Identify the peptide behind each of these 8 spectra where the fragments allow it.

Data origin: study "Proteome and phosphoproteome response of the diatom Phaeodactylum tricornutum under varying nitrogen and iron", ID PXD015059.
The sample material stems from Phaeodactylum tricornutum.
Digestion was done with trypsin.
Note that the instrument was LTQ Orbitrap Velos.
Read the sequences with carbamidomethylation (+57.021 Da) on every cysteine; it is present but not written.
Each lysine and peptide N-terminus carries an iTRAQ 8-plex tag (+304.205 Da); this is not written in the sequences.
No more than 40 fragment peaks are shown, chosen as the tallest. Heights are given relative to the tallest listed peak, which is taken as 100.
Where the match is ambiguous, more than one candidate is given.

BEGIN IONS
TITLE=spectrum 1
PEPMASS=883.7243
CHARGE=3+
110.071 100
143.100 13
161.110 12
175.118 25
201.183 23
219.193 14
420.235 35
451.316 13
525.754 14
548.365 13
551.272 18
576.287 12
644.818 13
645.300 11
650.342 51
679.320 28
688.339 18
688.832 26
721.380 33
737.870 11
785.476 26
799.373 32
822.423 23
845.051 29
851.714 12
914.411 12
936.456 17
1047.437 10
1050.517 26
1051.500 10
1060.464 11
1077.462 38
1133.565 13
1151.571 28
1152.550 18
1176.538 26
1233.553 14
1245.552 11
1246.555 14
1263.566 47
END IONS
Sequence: DMVATNNTHSVYDSS[Phospho]SSFFR, 30%; else DMVATNNTHSVYDS[Phospho]SSSFFR, 30%; else DMVATNNTHSVYDSSS[Phospho]SFFR, 25%; else DMVATNNTHSVYDSSSS[Phospho]FFR, 10%
The doubt is over which residue is modified.
Peak identities (best match): {"immonium H": 110.071, "b3": 650.342, "y11-H3PO4": 1263.566, "y9-H3PO4": 1077.462, "b1": 420.235, "b4": 721.380, "y7-H3PO4": 799.373, "b10-H2O^2": 679.320, "b8": 1151.571, "y10-H3PO4": 1176.538, "b7": 1050.517, "y1": 175.118, "b5": 822.423, "b2": 551.272, "b10^2": 688.339, "b6": 936.456, "b8-H2O": 1133.565, "b9^2": 644.818, "y8-H3PO4": 914.411, "b11^2": 737.870, "b16^2": 1047.437}

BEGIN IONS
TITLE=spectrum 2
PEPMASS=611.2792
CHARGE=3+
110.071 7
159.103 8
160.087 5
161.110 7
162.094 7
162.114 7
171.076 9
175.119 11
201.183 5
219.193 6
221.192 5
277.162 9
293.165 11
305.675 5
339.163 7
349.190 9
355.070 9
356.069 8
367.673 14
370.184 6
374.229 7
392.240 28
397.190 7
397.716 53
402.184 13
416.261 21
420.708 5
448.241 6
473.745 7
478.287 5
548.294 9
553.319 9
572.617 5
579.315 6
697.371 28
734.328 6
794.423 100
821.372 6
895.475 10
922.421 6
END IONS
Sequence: SSS[Phospho]M[Oxidation]GSTPSGHGIAR, 45%; else SS[Phospho]SM[Oxidation]GSTPSGHGIAR, 30%; else SSSM[Oxidation]GS[Phospho]TPSGHGIAR, 15%; else S[Phospho]SSM[Oxidation]GSTPSGHGIAR, 5%
The doubt is over which residue is modified.
Peak identities (best match): {"y8": 794.423, "y8^2": 397.716, "y7": 697.371, "b1": 392.240, "y4": 416.261, "y1": 175.119, "y9": 895.475, "y5^2": 277.162, "b3-H3PO4": 548.294, "y7^2": 349.190, "y5": 553.319, "immonium H": 110.071, "y9^2": 448.241, "y6^2": 305.675}

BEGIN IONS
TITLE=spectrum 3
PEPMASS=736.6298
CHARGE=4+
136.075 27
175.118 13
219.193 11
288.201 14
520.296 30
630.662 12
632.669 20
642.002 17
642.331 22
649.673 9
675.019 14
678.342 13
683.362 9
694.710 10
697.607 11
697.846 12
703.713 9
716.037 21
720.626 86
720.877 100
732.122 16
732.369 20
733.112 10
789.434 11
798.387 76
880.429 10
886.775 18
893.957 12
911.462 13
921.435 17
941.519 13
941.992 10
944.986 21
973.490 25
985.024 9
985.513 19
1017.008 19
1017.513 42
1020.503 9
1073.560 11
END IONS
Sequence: GSAYDLSGPSKDHVDELM[Oxidation]EIR, 99%
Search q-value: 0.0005 | Order not shown by the fragments: G1-A3, P9-D12, D15-E19
Peak identities: {"precursor-CH4SO^4+i": 720.877, "precursor-CH4SO^4": 720.626, "b5": 798.387, "y15^2+i": 1017.513, "b3": 520.296, "immonium Y": 136.075, "y14^2": 973.490, "b13^3+i": 642.331, "y13^2": 944.986, "y16^3": 716.037, "precursor-NH3^4": 732.369, "y15^2": 1017.008, "b13^3": 642.002, "y7": 921.435, "precursor-H2O^4": 732.122, "y2": 288.201, "b14^3": 675.019, "y15^3": 678.342, "y1": 175.118, "b6": 911.462, "b12^2": 893.957, "y16^2": 1073.560, "y8": 1020.503, "b4": 683.362}

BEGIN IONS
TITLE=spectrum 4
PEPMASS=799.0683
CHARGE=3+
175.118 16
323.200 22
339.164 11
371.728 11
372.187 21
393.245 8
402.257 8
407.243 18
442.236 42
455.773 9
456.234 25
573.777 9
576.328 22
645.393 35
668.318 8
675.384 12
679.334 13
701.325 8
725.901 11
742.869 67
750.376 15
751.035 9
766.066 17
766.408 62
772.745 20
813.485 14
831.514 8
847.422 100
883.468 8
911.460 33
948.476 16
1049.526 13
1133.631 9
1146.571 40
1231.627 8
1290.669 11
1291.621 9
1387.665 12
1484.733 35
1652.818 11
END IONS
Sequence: TRT[Phospho]PAPPGSPTTPASSSTAAR, 70%; else T[Phospho]RTPAPPGSPTTPASSSTAAR, 25%
The doubt is over which residue is modified.
Peak identities (best match): {"y9": 847.422, "y16^2": 742.869, "precursor-H3PO4^3": 766.408, "y12": 1146.571, "y16": 1484.733, "b3-H3PO4": 645.393, "b5": 911.460, "b5^2": 456.234, "b3-H3PO4^2": 323.200, "b9-H3PO4^2": 576.328, "b3^2": 372.187, "b5-H3PO4^2": 407.243, "y10": 948.476, "y1": 175.118, "y8": 750.376, "b5-H3PO4": 813.485, "y11": 1049.526, "y7": 679.334, "y15": 1387.665, "y18": 1652.818, "b12-H3PO4^2": 725.901, "int. PPGS": 339.164, "b4-H3PO4^2": 371.728, "b6-H3PO4^2": 455.773, "a5": 883.468}

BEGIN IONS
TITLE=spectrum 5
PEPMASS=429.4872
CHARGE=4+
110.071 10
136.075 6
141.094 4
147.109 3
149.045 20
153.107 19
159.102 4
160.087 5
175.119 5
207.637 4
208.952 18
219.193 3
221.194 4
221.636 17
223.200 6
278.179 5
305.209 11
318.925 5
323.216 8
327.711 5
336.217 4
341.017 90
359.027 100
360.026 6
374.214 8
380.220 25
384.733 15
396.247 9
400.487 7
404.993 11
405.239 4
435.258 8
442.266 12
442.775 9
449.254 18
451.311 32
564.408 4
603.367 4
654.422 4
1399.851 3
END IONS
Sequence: HLVNEVS[Phospho]TK, 70%; else HLVNEVST[Phospho]K, 25%
The doubt is over which residue is modified.
Peak identities (best match): {"y1": 451.311, "b5^2": 449.254, "b1^2": 221.636, "b4^2": 384.733, "b1": 442.266, "intact tag": 305.209, "precursor-H3PO4^4": 404.993, "immonium H": 110.071, "b2^2": 278.179, "b3^2": 327.711, "b3": 654.422}

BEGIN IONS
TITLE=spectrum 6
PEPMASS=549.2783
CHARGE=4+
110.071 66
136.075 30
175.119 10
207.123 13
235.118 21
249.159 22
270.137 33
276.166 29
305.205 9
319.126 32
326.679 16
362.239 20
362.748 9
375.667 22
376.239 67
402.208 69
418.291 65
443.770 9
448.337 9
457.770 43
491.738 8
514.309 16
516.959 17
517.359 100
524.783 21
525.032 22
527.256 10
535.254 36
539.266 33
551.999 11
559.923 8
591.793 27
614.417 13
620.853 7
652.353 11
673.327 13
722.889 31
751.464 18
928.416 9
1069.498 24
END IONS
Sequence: LVPHYISGSADLHGS[Phospho]TR, 95%
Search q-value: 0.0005 | Order not shown by the fragments: S7-D11, H13-S15
Peak identities: {"b2": 517.359, "y4-H3PO4": 402.208, "b4^2": 376.239, "immonium H": 110.071, "b1": 418.291, "b5^2": 457.770, "y11-H3PO4^2": 535.254, "y5-H3PO4": 539.266, "y5-H3PO4^2": 270.137, "y5^2": 319.126, "b11^2": 722.889, "immonium Y": 136.075, "y2": 276.166, "y12-H3PO4^2": 591.793, "y11-H3PO4": 1069.498, "precursor-H3PO4^4+i": 525.032, "y6^2": 375.667, "precursor-H3PO4^4": 524.783, "int. PH": 235.118, "b4": 751.464, "y6-H3PO4^2": 326.679, "b6^2": 514.309, "b3": 614.417, "int. PH-CO": 207.123, "y13-H3PO4^2": 673.327, "y6-H3PO4": 652.353, "y1": 175.119, "y10-H3PO4^2": 491.738, "y15^3": 559.923, "b9-H2O^2": 620.853}

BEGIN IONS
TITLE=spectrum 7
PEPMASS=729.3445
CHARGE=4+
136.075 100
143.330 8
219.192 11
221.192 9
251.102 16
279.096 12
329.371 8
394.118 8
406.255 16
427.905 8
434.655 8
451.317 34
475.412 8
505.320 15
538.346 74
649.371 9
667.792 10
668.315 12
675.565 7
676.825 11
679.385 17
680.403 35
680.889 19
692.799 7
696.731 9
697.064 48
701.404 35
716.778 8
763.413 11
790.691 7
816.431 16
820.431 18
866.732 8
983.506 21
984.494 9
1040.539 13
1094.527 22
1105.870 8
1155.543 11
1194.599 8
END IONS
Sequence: TVGSGGGYGDQS[Phospho]VATVDYDYSK, 75%; else TVGSGGGYGDQSVAT[Phospho]VDYDYSK, 20%
The doubt is over which residue is modified.
Peak identities (best match): {"immonium Y": 136.075, "y2": 538.346, "y3": 701.404, "y1": 451.317, "y6": 1094.527, "b8": 983.506, "b7": 820.431, "y4": 816.431, "b1": 406.255, "b2": 505.320, "b9": 1040.539, "int. DY": 279.096, "b6": 763.413, "b10": 1155.543, "b4": 649.371, "int. DYD": 394.118}

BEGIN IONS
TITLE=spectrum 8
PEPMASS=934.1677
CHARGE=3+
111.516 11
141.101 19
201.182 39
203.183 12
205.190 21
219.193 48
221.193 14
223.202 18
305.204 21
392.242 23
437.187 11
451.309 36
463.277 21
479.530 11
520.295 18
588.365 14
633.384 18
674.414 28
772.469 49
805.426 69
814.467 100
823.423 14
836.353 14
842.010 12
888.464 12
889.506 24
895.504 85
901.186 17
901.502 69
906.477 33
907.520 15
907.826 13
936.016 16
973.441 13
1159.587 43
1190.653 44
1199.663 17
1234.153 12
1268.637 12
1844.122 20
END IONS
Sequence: SAGLGDTPSS[Phospho]PVTKPEHK, 85%; else SAGLGDTPS[Phospho]SPVTKPEHK, 10%
The doubt is over which residue is modified.
Order not shown by the fragments: G5-D6, P8-S10, P11-V12, T13-K14, P15-H17
Peak identities (best match): {"y4": 814.467, "precursor-H3PO4^3": 901.502, "b6": 805.426, "y8^2": 772.469, "b10-H3PO4": 1159.587, "y1": 451.309, "b7": 906.477, "y6^2": 674.414, "b1": 392.242, "b2": 463.277, "b3": 520.295, "b4": 633.384, "b7-H2O": 888.464}